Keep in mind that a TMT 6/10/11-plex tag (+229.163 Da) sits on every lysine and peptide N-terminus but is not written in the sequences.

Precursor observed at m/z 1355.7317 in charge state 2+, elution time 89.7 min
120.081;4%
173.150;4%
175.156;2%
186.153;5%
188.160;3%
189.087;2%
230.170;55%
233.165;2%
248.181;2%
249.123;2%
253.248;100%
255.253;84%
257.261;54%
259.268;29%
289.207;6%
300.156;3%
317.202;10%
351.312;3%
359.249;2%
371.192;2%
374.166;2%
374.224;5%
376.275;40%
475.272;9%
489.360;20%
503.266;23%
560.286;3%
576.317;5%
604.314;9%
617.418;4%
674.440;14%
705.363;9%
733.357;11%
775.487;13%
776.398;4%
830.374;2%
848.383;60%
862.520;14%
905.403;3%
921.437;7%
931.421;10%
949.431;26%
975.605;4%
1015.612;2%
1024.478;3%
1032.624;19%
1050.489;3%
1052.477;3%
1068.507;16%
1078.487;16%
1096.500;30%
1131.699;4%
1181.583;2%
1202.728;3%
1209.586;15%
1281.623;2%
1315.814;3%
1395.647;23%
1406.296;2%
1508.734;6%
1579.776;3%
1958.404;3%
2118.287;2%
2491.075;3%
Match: SGETEDTFIADLAVGLSTGQIK [99%]
Mods: only the fixed ones; Formula: C113[13C]8H198N26[15N]2O41; Monoisotopic mass: 2709.4478 Da; Matched intensity: 62%; Backbone bonds with an ion: 20 of 21; Protein match: phosphopyruvate hydratase (KIW84_031434, A0A9D4XT24); Species: Pisum sativum; Precursor neutral mass: 2709.449 Da; Stretches of unproven order: A10-D11
Peak assignments: 848.383 = b6, 230.170 = intact tag, 376.275 = y1, 1096.500 = b8, 949.431 = b7, 1395.647 = b11, 503.266 = b3, 489.360 = y2, 1032.624 = y8, 1068.507 = a8, 1078.487 = b8-H2O, 1209.586 = b9, 674.440 = y4, 862.520 = y6, 775.487 = y5, 733.357 = b5, 317.202 = b1, 931.421 = b7-H2O, 604.314 = b4, 475.272 = a3, 705.363 = a5, 921.437 = a7, 289.207 = a1, 1508.734 = b12, 576.317 = a4, 374.224 = b2, 120.081 = imm(F), 1131.699 = y9, 617.418 = y3, 975.605 = y7, 300.156 = int. IAD, 1202.728 = y10, 1579.776 = b13, 1315.814 = y11, 371.192 = int. ADLA, 830.374 = b6-H2O, 1181.583 = a9, 374.166 = int. STGQ, 189.087 = int. ST, 249.123 = int. TF, 359.249 = y1-NH3

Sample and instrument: Sample species: Lathyrus oleraceus subsp. oleraceus. Sample conditions: material: seed protein isolate. Protease: trypsin. These spectra were measured on Q Exactive.